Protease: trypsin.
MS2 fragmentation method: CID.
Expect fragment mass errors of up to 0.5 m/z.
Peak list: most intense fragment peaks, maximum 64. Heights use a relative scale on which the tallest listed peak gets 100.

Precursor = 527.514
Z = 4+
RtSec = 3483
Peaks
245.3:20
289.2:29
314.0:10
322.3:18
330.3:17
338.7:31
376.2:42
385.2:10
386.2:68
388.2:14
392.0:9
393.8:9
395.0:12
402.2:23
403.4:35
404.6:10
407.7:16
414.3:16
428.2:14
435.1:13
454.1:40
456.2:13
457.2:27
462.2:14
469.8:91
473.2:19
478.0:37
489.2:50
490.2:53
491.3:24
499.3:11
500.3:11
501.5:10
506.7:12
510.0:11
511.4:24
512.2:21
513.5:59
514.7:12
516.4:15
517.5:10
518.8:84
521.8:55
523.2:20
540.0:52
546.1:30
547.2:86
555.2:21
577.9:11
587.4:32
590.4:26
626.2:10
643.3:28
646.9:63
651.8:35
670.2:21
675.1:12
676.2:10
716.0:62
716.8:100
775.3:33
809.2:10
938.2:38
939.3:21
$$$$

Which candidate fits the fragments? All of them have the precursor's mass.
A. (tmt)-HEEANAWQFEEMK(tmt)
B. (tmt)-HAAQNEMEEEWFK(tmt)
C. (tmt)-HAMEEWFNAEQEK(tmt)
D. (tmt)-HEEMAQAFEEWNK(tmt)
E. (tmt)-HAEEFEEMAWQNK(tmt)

Final answer: D, (tmt)-HEEMAQAFEEWNK(tmt). Matched fragment ions of the b and y series: 2 for A, 3 for B, 2 for C, 13 for D and 4 for E.

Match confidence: 0.99
Matched peaks: y1 at 376.2, y2 at 490.2, y4++ at 403.4, b5++ at 414.3, b8++ at 587.4, b9++ at 651.8, b10++ at 716.8, b11++ or b5-H2O at 809.2, p-H2O++++ at 523.2, y2 isotope at 491.3